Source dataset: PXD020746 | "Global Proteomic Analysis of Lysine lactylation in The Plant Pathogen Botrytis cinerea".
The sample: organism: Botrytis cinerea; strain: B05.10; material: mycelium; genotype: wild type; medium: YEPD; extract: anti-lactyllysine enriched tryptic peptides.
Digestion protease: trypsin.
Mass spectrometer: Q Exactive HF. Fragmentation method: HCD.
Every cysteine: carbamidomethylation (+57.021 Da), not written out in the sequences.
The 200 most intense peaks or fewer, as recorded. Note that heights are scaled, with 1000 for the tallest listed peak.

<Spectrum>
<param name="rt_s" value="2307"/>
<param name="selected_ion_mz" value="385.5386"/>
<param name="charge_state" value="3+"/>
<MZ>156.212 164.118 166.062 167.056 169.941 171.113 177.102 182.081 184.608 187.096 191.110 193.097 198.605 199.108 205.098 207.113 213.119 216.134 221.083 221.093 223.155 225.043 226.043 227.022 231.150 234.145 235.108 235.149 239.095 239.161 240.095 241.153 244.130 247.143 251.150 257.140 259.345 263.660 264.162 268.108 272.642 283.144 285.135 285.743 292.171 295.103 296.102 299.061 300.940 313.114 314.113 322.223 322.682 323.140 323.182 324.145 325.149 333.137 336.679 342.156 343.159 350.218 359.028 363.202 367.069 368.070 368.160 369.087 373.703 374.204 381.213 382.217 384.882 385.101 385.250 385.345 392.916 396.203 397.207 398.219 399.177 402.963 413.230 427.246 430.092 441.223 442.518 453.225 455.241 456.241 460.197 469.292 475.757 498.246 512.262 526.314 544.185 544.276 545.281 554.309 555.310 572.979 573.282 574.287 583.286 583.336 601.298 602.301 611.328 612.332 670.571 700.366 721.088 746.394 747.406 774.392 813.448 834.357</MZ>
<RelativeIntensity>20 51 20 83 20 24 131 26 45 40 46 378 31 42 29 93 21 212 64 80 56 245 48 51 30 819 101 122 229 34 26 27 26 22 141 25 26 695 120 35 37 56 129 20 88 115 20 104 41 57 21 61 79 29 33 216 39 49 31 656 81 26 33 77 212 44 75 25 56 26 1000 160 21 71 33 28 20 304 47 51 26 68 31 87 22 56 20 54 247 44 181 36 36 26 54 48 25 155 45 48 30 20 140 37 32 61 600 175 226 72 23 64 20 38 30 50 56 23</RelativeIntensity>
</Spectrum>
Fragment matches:
y_2 +SK 234.15
y_3 +F 381.21
y_3++ 191.11
y_4 +Y 544.28
y_4++ 272.64
y_5 +G 601.30
y_6 +V 700.37
y_7 +I 813.45
y_8++ +H 475.76
b_2 +GF 205.10
b_3 +H 342.16
b_4 +I 455.24
b_5 +V 554.31
b_6 +G 611.33
b_7 +Y 774.39
y_2-H2O 216.13
y_3-H2O 363.20
y_5-H2O 583.29
b_3-H2O 324.15
a_2 177.10
a_4 427.25
a_5 526.31
a_6 583.34
a_7 746.39
int(GY-CO) 193.10
int(FS-CO) 207.11
int(GY) 221.09
int(HI-CO) 223.16
int(FS) 235.11
int(HI) 251.15
int(FH-CO) 257.14
int(FH) 285.14
int(HIV) 350.22
int(GYF) 368.16
int(FHI) 398.22
y_2 M+1 235.15
b_3-H2O M+1 325.15
b_3 M+1 343.16
y_3 M+1 382.22
b_4 M+1 456.24
y_4 M+1 545.28
b_5 M+1 555.31
y_5 M+1 602.30
b_6 M+1 612.33
Interpretation: GFHIVGYFSK, 50% or GFHLVGYFSK, 50%
The I/L forms fit the peaks equally well.